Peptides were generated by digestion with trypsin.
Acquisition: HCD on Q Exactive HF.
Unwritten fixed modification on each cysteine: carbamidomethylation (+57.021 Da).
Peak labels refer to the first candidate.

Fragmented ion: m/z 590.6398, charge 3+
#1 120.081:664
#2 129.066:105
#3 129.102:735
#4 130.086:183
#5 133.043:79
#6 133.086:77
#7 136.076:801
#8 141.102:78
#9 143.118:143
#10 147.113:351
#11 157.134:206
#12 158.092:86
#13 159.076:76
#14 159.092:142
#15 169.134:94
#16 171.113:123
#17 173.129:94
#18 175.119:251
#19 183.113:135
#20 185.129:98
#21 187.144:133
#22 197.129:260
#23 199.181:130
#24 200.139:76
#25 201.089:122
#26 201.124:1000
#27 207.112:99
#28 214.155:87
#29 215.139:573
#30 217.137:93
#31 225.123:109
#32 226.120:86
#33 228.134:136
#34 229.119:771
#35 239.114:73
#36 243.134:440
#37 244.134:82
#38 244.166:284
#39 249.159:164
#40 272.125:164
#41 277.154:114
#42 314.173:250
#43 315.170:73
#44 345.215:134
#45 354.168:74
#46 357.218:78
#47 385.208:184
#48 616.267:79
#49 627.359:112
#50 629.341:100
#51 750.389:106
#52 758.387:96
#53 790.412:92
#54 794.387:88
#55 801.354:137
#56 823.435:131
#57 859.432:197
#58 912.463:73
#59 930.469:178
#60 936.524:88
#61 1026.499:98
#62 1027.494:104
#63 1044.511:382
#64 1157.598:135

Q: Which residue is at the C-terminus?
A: Lysine, i.e. K.

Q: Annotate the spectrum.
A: y(1) +K (147.113); y(2) +P (244.166); y(3) +T (345.215); y(5) +FH (629.341); y(6) +E (758.387); y(7) +T (859.432); y(8) +A (930.469); y(9) +N (1044.511); y(10) +I (1157.598); b(2) +VE (229.119); y(1)-H2O (129.102); y(1)-NH3 (130.086); y(8)-H2O (912.463); y(9)-H2O (1026.499); y(9)-NH3 (1027.494); a(2) (201.124); internal EAA (272.125); internal LEA (314.173); internal LEAA (385.208); imm F (120.081)

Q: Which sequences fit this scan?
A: VELEAAINATEFHTPK - 99%

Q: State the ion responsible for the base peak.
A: Assignment for m/z 201.124: a(2), i.e. the first 2 residues (VE), charge 1+, minus CO.

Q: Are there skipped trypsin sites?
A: No missed cleavages.